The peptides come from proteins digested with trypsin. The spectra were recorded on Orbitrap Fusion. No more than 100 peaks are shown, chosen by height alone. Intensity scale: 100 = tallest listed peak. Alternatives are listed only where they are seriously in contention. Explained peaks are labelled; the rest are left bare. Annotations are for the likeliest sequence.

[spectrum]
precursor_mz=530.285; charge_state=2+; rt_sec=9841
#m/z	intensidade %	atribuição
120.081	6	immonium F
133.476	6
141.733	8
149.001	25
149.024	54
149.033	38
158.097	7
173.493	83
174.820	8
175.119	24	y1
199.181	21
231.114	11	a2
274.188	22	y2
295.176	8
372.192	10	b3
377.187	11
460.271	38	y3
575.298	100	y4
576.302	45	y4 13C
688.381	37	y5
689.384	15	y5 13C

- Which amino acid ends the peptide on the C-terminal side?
  Arginine, i.e. R.

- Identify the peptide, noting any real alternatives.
  [Gln->pyro-Glu]-QFLIDWVR
Conf.: 99%
Could also be: -

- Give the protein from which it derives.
  ATP-dependent RNA helicase DHX29 (DHX29, Q7Z478), residues 381 to 388.

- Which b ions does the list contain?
  b3.

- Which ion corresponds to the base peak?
  Ion: y4. m/z: 575.298. Corresponds to the last 4 residues (DWVR), charge 1+.

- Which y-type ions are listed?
  y1, y2, y3, y4 and y5.